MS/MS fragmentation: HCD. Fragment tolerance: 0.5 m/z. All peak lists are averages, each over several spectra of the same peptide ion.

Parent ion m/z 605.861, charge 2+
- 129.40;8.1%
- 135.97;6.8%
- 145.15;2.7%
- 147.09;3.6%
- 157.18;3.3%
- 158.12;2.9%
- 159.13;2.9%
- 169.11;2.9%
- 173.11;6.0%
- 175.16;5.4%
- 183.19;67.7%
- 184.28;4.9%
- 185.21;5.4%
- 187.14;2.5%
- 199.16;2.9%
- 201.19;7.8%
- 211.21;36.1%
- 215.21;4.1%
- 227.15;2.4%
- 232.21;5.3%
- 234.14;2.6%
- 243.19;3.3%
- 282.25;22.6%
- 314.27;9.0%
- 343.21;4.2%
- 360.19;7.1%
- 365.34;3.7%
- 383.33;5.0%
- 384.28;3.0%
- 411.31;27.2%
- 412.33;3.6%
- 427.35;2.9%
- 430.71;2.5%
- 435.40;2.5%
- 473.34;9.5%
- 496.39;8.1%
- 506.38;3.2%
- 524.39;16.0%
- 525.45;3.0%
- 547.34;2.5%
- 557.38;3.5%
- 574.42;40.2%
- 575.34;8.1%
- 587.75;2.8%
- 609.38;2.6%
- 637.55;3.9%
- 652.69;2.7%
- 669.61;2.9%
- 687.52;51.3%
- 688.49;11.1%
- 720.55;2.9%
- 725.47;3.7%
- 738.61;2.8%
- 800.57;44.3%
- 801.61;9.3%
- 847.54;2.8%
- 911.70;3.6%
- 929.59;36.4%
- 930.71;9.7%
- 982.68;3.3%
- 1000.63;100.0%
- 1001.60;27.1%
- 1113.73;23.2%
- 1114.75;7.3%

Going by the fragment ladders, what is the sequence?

Precursor m/z = 605.861, charge = 2+, neutral mass = 1209.707 Da.

The y series is read from the C-terminus and starts from water plus a proton (19.018):
y1 175.16: +156.14 = R
y2 232.21: +57.05 = G
y3 360.19: +127.98 = K/Q
y4 473.34: +113.15 = L/I
y5 574.42: +101.08 = T
y6 687.52: +113.10 = L/I
y7 800.57: +113.05 = L/I
y8 929.59: +129.02 = E
y9 1000.63: +71.04 = A
y10 1113.73: +113.10 = L/I
MH+ - last y ion: 96.98 = P

From the N-terminus, the b series, with one proton (1.007) as its origin:
b2 211.21: +210.20 = tentatively L/I + P, order unknown
b3 282.25: +71.04 = A
b4 411.31: +129.06 = E
b5 524.39: +113.08 = L/I
b6 637.55: +113.16 = L/I
b7 738.61: +101.06 = T

The peptide in the match is PLAELITLQGR, at 1209.708 Da by calculation. The masses do not tell L from I or K from Q, so that choice is not read from the ladders.

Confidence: 99%
Marked peaks: y1-H2O at 157.18, y1 at 175.16, a2 at 183.19, b2 at 211.21, y2-NH3 at 215.21, y2 at 232.21, b3 at 282.25, y3-NH3 at 343.21, y3 at 360.19, a4 at 383.33, b4 at 411.31, b4 iso1 at 412.33, y4 at 473.34, a5 at 496.39, b5-H2O at 506.38, b5 at 524.39, b5 iso1 at 525.45, y5 at 574.42, y5 iso1 at 575.34, b6 at 637.55, y6 at 687.52, y6 iso1 at 688.49, b7-H2O at 720.55, b7 at 738.61, y7 at 800.57, y7 iso1 at 801.61, y8 at 929.59, y8 iso1 at 930.71, y9-H2O at 982.68, y9 at 1000.63, y9 iso1 at 1001.60, y10 at 1113.73, y10 iso1 at 1114.75